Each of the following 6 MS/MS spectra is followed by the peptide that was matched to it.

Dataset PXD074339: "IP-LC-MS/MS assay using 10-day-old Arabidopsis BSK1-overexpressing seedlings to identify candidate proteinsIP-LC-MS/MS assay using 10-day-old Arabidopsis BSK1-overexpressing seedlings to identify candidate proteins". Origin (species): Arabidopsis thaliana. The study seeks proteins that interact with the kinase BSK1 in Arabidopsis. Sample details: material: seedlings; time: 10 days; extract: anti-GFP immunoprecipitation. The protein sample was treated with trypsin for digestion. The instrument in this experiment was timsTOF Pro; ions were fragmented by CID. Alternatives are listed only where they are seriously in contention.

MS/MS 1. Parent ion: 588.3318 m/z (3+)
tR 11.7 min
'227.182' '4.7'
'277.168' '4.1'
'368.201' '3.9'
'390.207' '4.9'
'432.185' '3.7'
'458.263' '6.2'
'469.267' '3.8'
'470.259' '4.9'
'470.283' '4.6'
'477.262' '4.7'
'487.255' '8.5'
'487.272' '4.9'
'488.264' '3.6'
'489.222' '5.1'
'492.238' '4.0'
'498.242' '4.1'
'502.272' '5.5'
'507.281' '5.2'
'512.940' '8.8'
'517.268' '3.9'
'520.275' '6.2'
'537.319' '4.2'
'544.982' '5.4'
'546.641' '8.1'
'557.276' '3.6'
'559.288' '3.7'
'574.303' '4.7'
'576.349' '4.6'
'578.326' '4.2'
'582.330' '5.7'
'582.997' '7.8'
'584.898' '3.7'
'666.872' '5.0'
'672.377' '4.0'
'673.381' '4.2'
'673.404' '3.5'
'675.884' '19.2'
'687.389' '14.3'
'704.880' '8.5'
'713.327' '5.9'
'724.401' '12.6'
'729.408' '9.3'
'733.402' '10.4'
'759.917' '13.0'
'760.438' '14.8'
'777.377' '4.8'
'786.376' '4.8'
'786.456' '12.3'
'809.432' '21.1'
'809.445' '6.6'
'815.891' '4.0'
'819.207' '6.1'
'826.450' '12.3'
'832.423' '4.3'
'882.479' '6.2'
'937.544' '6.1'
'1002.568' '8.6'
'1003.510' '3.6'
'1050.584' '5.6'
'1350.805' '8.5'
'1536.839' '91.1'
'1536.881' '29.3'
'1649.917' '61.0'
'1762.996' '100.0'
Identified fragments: 227.18 b2; 390.21 y3; 469.27 y8++; 470.26 b5; 487.26 y4; 537.32 b10-H2O++; 582.33 precursor-H2O+++; 666.87 y12-H2O++; 672.38 y6; 675.88 y12++; 687.39 b13++; 724.40 y13-H2O++; 733.40 y13++; 759.92 y14-H2O++; 809.43 y7; 809.45 b8-NH3; 937.54 b9-NH3; 1536.84 y14; 1649.92 y15; 1763.00 precursor
Proposed sequence: LIADGKLDKHGKPNEK - near certain, 99%
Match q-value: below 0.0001

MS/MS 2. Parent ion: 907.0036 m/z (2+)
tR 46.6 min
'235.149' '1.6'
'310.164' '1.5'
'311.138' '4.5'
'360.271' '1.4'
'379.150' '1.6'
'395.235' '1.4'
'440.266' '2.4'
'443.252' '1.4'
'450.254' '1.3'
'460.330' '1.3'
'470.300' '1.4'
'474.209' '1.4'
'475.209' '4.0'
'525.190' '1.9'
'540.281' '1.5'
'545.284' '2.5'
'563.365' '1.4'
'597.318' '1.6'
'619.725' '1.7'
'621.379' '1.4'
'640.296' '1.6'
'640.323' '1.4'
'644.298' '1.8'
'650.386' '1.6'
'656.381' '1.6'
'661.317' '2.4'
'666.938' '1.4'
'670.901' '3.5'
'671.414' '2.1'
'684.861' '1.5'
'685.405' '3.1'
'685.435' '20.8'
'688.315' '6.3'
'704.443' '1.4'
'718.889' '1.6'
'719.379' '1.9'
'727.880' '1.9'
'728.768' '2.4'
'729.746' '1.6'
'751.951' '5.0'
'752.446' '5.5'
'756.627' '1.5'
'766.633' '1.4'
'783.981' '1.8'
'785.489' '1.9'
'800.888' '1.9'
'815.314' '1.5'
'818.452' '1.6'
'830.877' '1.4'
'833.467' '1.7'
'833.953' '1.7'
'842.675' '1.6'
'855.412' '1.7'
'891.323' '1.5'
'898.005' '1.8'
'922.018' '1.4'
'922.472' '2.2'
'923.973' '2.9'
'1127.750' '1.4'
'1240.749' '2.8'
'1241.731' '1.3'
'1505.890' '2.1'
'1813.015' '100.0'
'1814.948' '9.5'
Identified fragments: 311.14 b2; 474.21 b3; 563.37 y10++; 685.44 y6; 688.32 b5; 718.89 b12-H2O++; 719.38 b12-NH3++; 727.88 b12++; 751.95 y13++; 833.47 y14++; 833.95 b14++; 898.01 precursor-H2O++; 1240.75 y11; 1813.02 precursor
Proposed sequence: FYYVDVNKVPQTLVK - very likely, 90%
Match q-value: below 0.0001

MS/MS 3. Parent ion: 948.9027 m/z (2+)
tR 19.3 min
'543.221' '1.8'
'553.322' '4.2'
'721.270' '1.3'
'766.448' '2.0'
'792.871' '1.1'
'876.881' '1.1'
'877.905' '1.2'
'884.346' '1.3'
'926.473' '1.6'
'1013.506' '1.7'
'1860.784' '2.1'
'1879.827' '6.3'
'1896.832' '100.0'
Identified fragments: 543.22 b8-H2O; 553.32 y5; 721.27 b9; 766.45 y8; 876.88 y18++; 884.35 b10; 926.47 y9; 1013.51 y10; 1896.83 precursor
Proposed sequence: SGGGGSGTC[Carbamidomethyl]YSC[Carbamidomethyl]GGVGHIAR - very likely, 90%
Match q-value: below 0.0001

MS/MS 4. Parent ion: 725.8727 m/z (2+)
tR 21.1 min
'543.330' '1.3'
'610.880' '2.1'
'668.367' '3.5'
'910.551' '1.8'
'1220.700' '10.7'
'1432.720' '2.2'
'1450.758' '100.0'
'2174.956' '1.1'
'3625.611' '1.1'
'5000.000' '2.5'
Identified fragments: 543.33 y5; 668.37 y12++; 1220.70 y11
Proposed sequence: DDNPVNPRPGTLR - very likely, 90%
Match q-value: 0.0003

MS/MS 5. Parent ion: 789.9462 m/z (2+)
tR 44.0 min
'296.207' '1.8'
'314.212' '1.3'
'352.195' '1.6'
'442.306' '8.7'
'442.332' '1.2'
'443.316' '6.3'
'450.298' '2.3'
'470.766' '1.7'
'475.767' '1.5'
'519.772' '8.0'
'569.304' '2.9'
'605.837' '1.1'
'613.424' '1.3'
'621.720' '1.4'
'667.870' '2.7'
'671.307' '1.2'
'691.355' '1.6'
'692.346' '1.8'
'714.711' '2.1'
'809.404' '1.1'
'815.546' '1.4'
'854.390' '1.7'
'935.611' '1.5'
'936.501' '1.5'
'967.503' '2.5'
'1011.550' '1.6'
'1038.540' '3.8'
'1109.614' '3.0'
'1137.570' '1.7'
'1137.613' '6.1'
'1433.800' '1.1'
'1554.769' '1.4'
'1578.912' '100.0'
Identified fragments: 442.31 y4; 519.77 b8++; 569.30 b9++; 691.36 b5; 967.50 b7; 1038.54 b8; 1109.61 a9; 1137.61 b9; 1578.91 precursor
Proposed sequence: RIYEEYLAVPVVK - very likely, 90%
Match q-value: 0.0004

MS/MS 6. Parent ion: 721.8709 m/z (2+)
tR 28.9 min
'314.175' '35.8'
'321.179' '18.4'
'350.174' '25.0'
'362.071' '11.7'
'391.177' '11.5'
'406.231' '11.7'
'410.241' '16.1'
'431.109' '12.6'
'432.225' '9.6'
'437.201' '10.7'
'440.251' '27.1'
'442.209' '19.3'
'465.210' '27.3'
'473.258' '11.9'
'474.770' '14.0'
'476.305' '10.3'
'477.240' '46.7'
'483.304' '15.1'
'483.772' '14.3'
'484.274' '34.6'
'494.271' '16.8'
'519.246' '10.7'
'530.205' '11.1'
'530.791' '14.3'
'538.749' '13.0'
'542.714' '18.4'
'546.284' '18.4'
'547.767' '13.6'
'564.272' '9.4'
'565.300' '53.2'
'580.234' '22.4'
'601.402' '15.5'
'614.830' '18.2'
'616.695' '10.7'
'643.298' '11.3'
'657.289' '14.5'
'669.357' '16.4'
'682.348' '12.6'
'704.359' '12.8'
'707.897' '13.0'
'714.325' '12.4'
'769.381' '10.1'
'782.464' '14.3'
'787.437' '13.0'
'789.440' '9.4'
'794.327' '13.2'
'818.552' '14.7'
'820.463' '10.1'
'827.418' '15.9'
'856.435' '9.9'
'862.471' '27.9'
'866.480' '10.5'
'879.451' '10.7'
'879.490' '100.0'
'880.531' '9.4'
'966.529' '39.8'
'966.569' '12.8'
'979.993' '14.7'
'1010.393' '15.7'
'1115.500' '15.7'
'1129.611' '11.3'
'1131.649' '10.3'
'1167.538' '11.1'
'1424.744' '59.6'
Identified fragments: 314.18 b3; 350.17 int(VYS); 440.25 y8++; 477.24 b4; 483.77 y9++; 564.27 b5; 565.30 y10++; 614.83 y11++; 862.47 y8-NH3; 879.49 y8; 966.53 y9
Proposed sequence: DVVYSPGHNLSVR - very likely, 90%
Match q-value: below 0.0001